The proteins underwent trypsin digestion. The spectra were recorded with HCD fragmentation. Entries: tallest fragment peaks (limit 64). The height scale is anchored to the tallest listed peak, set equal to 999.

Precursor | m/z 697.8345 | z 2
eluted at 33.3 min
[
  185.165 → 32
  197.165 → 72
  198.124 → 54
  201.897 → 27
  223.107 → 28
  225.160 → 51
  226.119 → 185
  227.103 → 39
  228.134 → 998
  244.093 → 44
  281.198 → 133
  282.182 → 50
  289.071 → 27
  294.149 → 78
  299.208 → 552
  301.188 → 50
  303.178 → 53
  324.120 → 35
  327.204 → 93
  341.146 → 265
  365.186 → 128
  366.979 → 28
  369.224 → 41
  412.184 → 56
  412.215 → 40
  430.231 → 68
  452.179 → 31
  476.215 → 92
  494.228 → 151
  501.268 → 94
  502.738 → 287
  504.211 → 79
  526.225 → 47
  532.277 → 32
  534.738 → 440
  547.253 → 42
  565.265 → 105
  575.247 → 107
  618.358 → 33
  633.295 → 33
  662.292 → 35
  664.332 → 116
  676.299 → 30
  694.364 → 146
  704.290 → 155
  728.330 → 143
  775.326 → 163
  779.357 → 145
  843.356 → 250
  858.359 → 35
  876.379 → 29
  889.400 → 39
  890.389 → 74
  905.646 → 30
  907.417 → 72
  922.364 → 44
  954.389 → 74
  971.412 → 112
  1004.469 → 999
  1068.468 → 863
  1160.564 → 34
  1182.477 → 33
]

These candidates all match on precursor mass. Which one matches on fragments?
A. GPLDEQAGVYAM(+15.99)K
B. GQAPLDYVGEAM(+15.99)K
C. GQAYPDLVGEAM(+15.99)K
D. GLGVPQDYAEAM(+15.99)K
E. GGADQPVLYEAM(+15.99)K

The answer is GLGVPQDYAEAM(+15.99)K, option D.

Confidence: 99%
Peak identities:
ion	m/z
y9-CH4SO	1004.469
b3	228.134
y9	1068.468
a4	299.208
y9++	534.738
y9-CH4SO++	502.738
internal-PQD	341.146
y7	843.356
internal-PQ	226.119
internal-PQDYAE	704.290
y4	494.228
y7-CH4SO	779.357
y6	728.330
y3	365.186
y6-CH4SO	664.332
y8	971.412
internal-PQDYA	575.247
y5	565.265
y5-CH4SO	501.268
b4	327.204
y4-H2O	476.215
internal-PQDY	504.211
y2	294.149
y8-NH3	954.389
y8-CH4SO	907.417
y4-CH4SO	430.231
internal-PQ-CO	198.124
y3-CH4SO	301.188
y9-NH3++	526.225
internal-QD	244.093
y5-H2O	547.253
y11-CH4SO	1160.564